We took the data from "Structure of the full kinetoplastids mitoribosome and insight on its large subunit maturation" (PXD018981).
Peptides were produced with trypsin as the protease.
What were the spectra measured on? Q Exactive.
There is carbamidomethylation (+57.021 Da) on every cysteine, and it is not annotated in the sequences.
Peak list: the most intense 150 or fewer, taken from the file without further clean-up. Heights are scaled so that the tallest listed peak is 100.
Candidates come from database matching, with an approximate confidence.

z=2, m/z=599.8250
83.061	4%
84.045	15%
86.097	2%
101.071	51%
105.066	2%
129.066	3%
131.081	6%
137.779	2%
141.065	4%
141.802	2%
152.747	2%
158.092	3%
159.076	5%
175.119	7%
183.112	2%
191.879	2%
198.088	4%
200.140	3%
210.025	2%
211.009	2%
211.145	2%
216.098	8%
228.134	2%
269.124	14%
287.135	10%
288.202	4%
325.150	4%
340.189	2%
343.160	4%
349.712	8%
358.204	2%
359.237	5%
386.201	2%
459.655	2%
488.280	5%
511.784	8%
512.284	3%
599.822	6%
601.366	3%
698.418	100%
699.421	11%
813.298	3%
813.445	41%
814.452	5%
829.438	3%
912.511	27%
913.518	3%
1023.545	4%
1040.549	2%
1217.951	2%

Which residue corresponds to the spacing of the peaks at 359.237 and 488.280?
The gap equals 129.043 and corresponds to glutamate (E), which has a residue mass of 129.043.

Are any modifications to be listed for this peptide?
None.

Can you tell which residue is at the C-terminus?
Arginine (R)

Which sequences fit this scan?
ASQVDPLEALR
Match confidence: 99%

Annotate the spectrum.
84.045: imm. E-H2O
86.097: imm. L/I
101.071: imm. Q
131.081: a2
141.065: b2-H2O
158.092: y1-NH3
159.076: b2
175.119: y1
198.088: int(SQ-H2O)
200.140: int(QV-CO)
211.145: int(PL)
216.098: int(SQ)
228.134: int(QV)
269.124: b3-H2O
287.135: b3
288.202: y2
343.160: int(QVD)
349.712: y6++
358.204: a4
359.237: y3
386.201: b4
488.280: y4
511.784: y9-H2O++
512.284: y9-H2O++ iso1
599.822: parent++
698.418: y6
699.421: y6 iso1
813.445: y7
814.452: y7 iso1
912.511: y8
913.518: y8 iso1
1023.545: y9-NH3

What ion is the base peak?
The signal at m/z 698.418 corresponds to y6, namely the last 6 residues (PLEALR), charge 1+.

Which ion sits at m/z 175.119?
The signal at m/z 175.119 is annotated y1: the last residue (R), charge 1+.